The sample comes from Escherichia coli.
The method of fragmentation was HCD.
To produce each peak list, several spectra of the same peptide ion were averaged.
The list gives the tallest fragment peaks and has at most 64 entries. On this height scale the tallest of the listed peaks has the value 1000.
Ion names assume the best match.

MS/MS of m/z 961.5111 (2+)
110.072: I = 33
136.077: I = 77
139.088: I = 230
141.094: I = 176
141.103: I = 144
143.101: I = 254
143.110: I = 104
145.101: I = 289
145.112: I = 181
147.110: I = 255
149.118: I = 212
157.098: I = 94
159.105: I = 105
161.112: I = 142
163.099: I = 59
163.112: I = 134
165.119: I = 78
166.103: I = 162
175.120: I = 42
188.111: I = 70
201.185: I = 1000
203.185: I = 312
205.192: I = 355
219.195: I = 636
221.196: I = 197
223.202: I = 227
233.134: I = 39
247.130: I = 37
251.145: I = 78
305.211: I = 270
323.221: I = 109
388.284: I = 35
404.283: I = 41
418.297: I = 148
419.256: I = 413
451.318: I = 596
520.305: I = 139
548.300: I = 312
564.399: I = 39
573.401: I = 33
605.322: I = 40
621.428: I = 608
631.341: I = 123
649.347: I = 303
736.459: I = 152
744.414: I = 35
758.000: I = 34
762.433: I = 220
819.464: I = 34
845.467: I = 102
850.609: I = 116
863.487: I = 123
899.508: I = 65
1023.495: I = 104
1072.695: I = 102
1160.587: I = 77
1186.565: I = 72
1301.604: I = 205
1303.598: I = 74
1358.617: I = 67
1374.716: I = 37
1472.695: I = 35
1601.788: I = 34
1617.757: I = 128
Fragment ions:
* 451.32 = y1+
* 564.40 = y2+
* 621.43 = y3+
* 736.46 = y4+
* 899.51 = y5+
* 1160.59 = y7+
* 1374.72 = y9+
* 419.26 = b1+
* 548.30 = b2+
* 649.35 = b3+
* 762.43 = b4+
* 863.49 = b5+
* 1023.50 = b6+
* 1186.57 = b7+
* 1301.60 = b8+
* 1358.62 = b9+
* 631.34 = b3-H2O+
* 744.41 = b4-H2O+
* 845.47 = b5-H2O+
* 520.31 = a2+
* 136.08 = Imm-Y
* 305.21 = intact tag
Top hit: [+304.2054]-NETLTC[+57.0215]YN[+0.9840]GIK[+304.2054] 0.99
Chemical formula: C69[13C]14H136N20[15N]2O27S
Intensity explained: 39%
Cleavages seen: 10 of 10
Residues whose order the peaks leave open: none